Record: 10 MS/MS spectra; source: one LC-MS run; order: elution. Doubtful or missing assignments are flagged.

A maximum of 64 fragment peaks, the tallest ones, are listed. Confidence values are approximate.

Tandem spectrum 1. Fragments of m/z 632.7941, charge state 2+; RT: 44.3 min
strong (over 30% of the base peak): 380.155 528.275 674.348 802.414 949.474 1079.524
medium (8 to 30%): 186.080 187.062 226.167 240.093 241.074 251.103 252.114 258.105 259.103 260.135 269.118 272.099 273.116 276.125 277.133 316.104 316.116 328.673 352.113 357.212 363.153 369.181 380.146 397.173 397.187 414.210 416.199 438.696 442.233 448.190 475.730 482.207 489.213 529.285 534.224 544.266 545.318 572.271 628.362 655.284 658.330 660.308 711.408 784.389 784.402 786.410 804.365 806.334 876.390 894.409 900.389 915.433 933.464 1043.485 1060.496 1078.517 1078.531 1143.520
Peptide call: DAEFQERLQE
Reliability: very high, 99%
Bond coverage: 5 of 9 | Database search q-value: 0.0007
Peak labels: 316.116 [b3+]; 328.673 [y5-H2O++]; 414.210 [int. QER]; 438.696 [b7++]; 528.275 [y4-NH3+]; 534.224 [int. EFQE]; 674.348 [y5+]; 784.389 [y6-H2O+]; 802.414 [y6+]; 876.390 [b7+]; 949.474 [y7+]; 1078.517 [y8+]

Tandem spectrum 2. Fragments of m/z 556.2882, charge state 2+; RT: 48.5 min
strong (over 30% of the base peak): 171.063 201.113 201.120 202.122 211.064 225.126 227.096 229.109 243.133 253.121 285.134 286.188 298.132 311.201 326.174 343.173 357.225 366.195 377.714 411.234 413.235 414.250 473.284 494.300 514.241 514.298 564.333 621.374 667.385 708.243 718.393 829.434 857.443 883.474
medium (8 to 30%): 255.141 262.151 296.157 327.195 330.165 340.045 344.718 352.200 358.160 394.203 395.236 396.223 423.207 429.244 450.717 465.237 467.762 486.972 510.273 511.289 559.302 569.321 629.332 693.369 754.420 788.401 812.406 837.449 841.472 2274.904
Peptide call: DLESVGKGAVH
Reliability: high, 90%
Bond coverage: 5 of 10 | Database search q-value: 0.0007
Peak labels: 201.120 [a2+]; 255.141 [y2+]; 330.165 [a3+]; 358.160 [b3+]; 377.714 [y8++]; 511.289 [y5+]; 667.385 [y7+]; 754.420 [y8+]; 829.434 [a9+]; 857.443 [b9+]; 883.474 [y9+]

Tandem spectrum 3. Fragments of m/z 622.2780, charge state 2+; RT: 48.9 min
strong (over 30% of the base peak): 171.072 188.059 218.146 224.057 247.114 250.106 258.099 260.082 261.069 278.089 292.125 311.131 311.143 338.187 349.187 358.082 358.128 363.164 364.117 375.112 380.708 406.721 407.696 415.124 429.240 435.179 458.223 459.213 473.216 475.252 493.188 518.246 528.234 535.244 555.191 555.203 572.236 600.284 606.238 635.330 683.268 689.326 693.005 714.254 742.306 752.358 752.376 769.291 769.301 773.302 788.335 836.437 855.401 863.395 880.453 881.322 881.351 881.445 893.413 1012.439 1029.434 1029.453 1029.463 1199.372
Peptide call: DVC[+45.9877]KNYQEAK
Reliability: high, 90%
Peak labels: 458.223 [y4-NH3+]; 475.252 [y4+]; 606.238 [b5+]; 752.358 [y6+]; 769.301 [b6+]; 880.453 [y7+]; 1029.453 [y8+]

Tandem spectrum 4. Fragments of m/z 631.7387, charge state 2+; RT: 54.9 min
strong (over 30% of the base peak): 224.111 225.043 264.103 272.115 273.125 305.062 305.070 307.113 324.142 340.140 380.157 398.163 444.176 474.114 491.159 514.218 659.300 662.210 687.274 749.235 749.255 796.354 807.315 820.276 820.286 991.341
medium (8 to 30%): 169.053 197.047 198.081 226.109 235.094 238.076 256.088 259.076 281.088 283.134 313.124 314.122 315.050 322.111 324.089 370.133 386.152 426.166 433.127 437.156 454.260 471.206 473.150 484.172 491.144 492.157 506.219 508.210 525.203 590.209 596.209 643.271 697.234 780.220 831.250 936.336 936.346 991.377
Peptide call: DGVGNASGNWHC[+45.9877]
Reliability: high, 90%
Peak labels: 305.070 [y2+]; 426.166 [b5-NH3+]; 491.159 [y3+]; 514.218 [b6+]; 662.210 [y5+]; 749.255 [y6+]; 820.286 [y7+]; 991.341 [y9+]

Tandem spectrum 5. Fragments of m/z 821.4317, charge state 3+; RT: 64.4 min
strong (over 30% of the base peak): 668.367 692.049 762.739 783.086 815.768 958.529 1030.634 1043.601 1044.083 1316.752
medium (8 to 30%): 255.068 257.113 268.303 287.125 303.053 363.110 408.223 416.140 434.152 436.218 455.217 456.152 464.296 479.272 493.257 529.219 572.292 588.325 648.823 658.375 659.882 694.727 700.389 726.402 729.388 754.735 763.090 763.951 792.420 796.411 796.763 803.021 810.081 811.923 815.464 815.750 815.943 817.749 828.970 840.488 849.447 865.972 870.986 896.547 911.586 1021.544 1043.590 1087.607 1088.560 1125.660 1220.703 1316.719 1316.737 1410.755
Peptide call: DSSSGIGKTGQQPAKKRLNFGQTG
Reliability: low, 60%
Close rivals: another sequence or form (low, 40%)
Peak labels: 416.140 [b5-H2O+]; 434.152 [b5+]; 529.219 [b6-H2O+]; 648.823 [b14-H2O++]; 783.086 [y23+++]; 815.750 [parent-NH3+++]; 865.972 [y16++]; 958.529 [y18++]; 1043.590 [y20++]; 1044.083 [y20++ isotope]; 1316.737 [y12+]

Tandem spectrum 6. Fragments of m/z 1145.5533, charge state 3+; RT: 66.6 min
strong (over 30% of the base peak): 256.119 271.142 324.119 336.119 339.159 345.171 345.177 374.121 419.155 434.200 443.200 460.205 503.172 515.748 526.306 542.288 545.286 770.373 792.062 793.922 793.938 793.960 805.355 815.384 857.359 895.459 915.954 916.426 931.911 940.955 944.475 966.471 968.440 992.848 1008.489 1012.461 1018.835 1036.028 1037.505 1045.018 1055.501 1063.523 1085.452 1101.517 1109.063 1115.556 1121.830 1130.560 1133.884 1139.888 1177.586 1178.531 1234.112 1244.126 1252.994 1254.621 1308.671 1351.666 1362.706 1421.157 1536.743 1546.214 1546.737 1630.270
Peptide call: DEEEIKATNPVATERFGTVAVNLQSSSTDPATG
Reliability: low, 60%
Close rivals: another sequence or form (low, 40%)
Peak labels: 345.177 [y4+]; 374.121 [b3+]; 460.205 [y5+]; 503.172 [b4+]; 515.748 [b9++]; 815.384 [b7+]; 915.954 [b16++]; 916.426 [b8+]; 944.475 [b17++]; 1012.461 [b9-H2O+]; 1036.028 [b19-NH3++]; 1139.888 [parent-NH3+++]; 1177.586 [b22-H2O++]; 1234.112 [b23-H2O++]; 1536.743 [b29-H2O++]

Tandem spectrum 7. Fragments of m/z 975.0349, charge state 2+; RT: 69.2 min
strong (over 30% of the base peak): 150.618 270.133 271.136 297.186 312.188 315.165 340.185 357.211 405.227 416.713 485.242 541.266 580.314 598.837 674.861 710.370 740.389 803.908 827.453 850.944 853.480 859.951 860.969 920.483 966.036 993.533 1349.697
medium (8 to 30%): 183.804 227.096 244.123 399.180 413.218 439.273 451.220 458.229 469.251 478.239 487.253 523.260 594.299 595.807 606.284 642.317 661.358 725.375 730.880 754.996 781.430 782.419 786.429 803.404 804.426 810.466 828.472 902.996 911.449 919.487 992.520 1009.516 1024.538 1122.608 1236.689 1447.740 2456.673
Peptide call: IPGGLSEAKPATPEIQEIV
Reliability: high, 90%
Bond coverage: 5 of 18 | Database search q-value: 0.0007
Peak labels: 315.165 [int. GGLS]; 340.185 [int. PEI]; 541.266 [int. PGGLSE]; 674.861 [b14++]; 710.370 [int. PEIQEI]; 725.375 [b8+]; 786.429 [b16-H2O++]; 804.426 [y15-NH3++]; 827.453 [y7+]; 850.944 [b17-H2O++]; 853.480 [b9+]; 859.951 [b17++]; 860.969 [y17-H2O++]; 966.036 [parent-H2O++]; 1122.608 [b12+]

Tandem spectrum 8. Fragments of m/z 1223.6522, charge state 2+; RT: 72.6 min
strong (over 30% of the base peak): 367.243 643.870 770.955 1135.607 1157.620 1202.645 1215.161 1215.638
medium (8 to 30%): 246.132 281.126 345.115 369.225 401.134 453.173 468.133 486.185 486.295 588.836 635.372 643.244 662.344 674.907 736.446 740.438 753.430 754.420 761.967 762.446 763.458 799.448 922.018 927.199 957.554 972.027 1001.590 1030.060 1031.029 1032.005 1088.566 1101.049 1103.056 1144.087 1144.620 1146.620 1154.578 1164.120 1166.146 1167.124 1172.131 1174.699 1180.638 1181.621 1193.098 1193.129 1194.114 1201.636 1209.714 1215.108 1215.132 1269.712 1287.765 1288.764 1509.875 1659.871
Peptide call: DNNGLYTEPRPIGTRYLTRPL
Reliability: high, 90%
Bond coverage: 3 of 20 | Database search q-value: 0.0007
Peak labels: 401.134 [b4+]; 486.295 [y4+]; 643.870 [y11++]; 1215.108 [parent-NH3++]; 1269.712 [y11-NH3+]

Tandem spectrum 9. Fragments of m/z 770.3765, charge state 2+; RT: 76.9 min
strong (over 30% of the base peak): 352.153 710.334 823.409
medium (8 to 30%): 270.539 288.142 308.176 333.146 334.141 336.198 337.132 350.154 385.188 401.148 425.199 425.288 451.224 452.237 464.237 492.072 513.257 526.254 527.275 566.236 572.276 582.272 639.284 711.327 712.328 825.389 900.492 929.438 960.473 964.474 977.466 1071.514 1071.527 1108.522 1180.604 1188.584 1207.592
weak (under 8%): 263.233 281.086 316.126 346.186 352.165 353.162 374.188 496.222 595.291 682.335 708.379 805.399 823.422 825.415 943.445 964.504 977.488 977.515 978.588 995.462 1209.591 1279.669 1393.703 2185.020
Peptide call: DVHVMGALPGMVWQ
Reliability: very high, 99%
Bond coverage: 10 of 13 | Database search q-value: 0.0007
Peak labels: 316.126 [y2-NH3+]; 352.165 [b3+]; 385.188 [int. PGMV]; 451.224 [b4+]; 582.272 [b5+]; 595.291 [b12-H2O++]; 639.284 [b6+]; 682.335 [a7+]; 710.334 [b7+]; 805.399 [b8-H2O+]; 823.409 [b8+]; 977.488 [b10+]; 1108.522 [b11+]; 1188.584 [y11+]; 1207.592 [b12+]; 1393.703 [b13+]

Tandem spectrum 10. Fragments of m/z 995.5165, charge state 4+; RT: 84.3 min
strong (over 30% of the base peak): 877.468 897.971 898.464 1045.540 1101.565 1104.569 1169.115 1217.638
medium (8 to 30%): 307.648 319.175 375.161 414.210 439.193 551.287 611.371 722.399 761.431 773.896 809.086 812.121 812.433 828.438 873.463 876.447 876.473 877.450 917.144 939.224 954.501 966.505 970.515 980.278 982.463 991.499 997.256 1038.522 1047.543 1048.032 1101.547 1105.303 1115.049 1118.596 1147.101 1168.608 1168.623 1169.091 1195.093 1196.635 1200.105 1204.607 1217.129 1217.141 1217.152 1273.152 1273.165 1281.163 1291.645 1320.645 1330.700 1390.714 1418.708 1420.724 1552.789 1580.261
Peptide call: DLLFSRGSPAGMSVQPKNWLPGPC[+45.9877]YRQQRVSKTKT
Reliability: high, 90%
Peak labels: 414.210 [int. NWL]; 551.287 [b11++]; 773.896 [b15++]; 876.447 [b8+]; 877.450 [b17-H2O++]; 897.971 [y15++]; 954.501 [y16++]; 1038.522 [y17-H2O++]; 1047.543 [y17++]; 1101.565 [b11+]; 1104.569 [y18++]; 1168.608 [y19++]; 1217.141 [y20++]; 1281.163 [y21++]; 1330.700 [y22++]; 1390.714 [a14+]; 1418.708 [b14+]

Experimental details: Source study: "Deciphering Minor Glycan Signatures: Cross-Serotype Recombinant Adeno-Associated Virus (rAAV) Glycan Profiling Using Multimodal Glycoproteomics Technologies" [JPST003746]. The study profiles minor glycan signatures in recombinant adeno-associated virus preparations across serotypes using lectin microarrays and LC-MS/MS glycoproteomics. Runs compare Urtica dioica lectin (UDA) single-step protein-level enrichment with UDA protein/glycopeptide dual enrichment around Asp-N digestion, on vectors of different serotypes including empty capsids. Conditions of this sample: organism: adeno-associated virus (recombinant vector); material: purified recombinant AAV vector preparation. The protease used was Asp-N. The mass spectrometer used for acquisition was timsTOF fleX MALDI-2.